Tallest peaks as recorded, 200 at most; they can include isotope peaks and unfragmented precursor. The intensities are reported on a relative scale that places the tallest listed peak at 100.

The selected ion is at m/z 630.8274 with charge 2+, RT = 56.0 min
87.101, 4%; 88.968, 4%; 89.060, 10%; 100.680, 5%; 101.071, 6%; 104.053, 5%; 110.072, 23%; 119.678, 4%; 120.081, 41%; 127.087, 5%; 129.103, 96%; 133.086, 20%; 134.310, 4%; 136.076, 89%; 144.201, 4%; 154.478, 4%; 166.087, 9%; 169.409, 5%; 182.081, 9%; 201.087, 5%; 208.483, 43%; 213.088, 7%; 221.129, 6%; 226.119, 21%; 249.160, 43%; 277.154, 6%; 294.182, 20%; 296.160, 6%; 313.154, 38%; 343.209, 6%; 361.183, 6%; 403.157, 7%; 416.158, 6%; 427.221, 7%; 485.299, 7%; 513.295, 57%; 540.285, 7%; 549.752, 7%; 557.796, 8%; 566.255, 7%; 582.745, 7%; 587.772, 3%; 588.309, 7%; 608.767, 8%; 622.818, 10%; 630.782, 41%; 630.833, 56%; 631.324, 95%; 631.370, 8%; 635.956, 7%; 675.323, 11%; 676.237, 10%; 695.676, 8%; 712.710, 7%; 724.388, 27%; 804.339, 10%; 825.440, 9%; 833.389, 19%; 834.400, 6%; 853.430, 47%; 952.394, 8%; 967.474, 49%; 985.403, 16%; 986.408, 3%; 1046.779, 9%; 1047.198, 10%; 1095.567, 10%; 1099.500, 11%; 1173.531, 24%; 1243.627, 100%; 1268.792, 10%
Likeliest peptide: VRWAPNENKF
Posterior probability: 99%
Theoretical neutral mass: 1259.6411 Da
Error: -0.7 ppm
Share of listed intensity explained: 22%
Bonds covered: 5 of 9
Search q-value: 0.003
From protein: Actin-related protein 2/3 complex subunit 1B (ARPC1B, O15143)
Taxon: Homo sapiens
Order not fixed by the main ion series: V1-A4, P5-N6
Fragment matches: F immonium (120.081); y1 (166.087); y2-NH3 (277.154); y2 (294.182); b7 2+ (427.221); a4 (485.299); b4 (513.295); b6 (724.388); a7 (825.440); b7 (853.430); b8 (967.474); b9 (1095.567)

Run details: In terms of species, the sample is from Homo sapiens. Sample details: material: lung tumor tissue; clinical group: non-small cell lung carcinoma; extract: MHC class I immunoprecipitation (W6/32), eluted peptides. The workflow contained no protease digestion step. Note that the instrument was orbitrap.